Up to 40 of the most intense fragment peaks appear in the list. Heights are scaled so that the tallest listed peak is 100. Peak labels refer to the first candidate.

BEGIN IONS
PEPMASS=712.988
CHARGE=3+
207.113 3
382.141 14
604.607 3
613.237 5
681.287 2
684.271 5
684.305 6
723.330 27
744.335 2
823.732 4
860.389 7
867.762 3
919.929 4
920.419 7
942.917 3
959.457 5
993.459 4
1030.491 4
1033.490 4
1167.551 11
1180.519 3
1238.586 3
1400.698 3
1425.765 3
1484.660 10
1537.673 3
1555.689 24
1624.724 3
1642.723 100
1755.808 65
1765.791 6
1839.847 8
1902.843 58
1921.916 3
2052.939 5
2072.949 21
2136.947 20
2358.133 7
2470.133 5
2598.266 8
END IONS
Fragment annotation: 723.33 = y6; 860.39 = y7 +H; 959.46 = y8 +V; 1030.49 = y9 +A; 1167.55 = y10 +H; 1238.59 = y11 +A; 1484.66 = y13 +DM; 1555.69 = y14 +A; 1642.72 = y15 +S; 1755.81 = y16 +I; 1902.84 = y17 +M[+15.9949]; 382.14 = b3 +SFM[+15.9949]; 1537.67 = y14-H2O; 1624.72 = y15-H2O; 942.92 = y17-H2O++; 207.11 = a2; 2136.95 = prec
ID: SFM[+15.9949]ISADMAHAVHPNYSDK
Estimated probability: 99%
Calculated mass: 2135.9405 Da
Matched intensity: 75%
Bond coverage: 11 of 18
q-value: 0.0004
Measured neutral mass: 2135.942 Da

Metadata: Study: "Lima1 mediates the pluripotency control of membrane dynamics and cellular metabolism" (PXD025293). The sample was prepared from Mus musculus. Conditions of this sample: treatment: proximity-dependent biotinylation of Lima1 interactors; extract: anti-biotin antibody enrichment of biotinylated peptides. Digestion was done with trypsin. The data come from timsTOF Pro. Peaks come from MaxQuant's processed lists, in which most multiply charged fragments are given as 1+.